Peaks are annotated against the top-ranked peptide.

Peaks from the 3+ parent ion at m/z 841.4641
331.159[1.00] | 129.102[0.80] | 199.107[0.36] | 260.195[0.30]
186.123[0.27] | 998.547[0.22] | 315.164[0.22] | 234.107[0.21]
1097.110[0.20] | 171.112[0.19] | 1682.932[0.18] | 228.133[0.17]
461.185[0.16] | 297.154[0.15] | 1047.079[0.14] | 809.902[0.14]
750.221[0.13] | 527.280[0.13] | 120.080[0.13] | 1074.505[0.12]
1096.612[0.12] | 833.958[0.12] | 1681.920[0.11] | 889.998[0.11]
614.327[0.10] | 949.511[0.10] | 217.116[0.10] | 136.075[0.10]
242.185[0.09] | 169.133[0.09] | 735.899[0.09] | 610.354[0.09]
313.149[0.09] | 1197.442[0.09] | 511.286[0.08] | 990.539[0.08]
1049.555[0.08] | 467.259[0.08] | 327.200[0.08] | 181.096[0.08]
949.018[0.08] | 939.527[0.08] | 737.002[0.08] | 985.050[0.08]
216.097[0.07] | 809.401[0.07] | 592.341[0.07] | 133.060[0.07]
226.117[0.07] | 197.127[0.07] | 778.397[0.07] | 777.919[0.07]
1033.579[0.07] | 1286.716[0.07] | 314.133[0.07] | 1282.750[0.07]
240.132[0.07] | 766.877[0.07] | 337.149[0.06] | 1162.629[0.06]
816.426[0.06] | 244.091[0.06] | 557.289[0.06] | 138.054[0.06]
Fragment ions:
133.060 y1 +N
234.107 y2 +T
331.159 y3 +P
527.280 y5 +PV
186.123 b2 +GK
315.164 b3 +E
949.018 b16²⁺
998.547 b17²⁺ +V
1047.079 b18²⁺ +P
1096.612 b19²⁺ +V
216.097 y2-H2O
313.149 y3-H2O
314.133 y3-NH3
297.154 b3-H2O
226.117 b5-H2O²⁺
120.080 immonium F
949.511 b16²⁺+i
1097.110 b19²⁺+i
Peptide matches:
- GKEPGLQIWRVEKFDLVPVPTN: fairly confident, 90%
Modified residues: none | Elemental formula: C117H184N30O32 | Monoisotopic mass: 2521.3693 Da | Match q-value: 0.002 | From protein: Gelsolin (GSN, P06396) | Protein's organism: Homo sapiens | Neutral mass: 2521.370 Da

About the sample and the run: The sample comes from Homo sapiens. HLA class I (W6/32) and class II (Tü39, L243) peptide complexes immunoaffinity purified from tissue; peptides analysed by reversed-phase nanoLC-MS/MS on LTQ Orbitrap, five technical replicates per sample; Proteome Discoverer search, unspecific cleavage, 5% FDR. Experimental condition: material: tumor tissue; clinical group: clear cell renal cell carcinoma; extract: HLA class II peptides (Tü39 and L243 immunoprecipitation). No protease was used to prepare these peptides. Note that the data were acquired on LTQ Orbitrap with HCD fragmentation.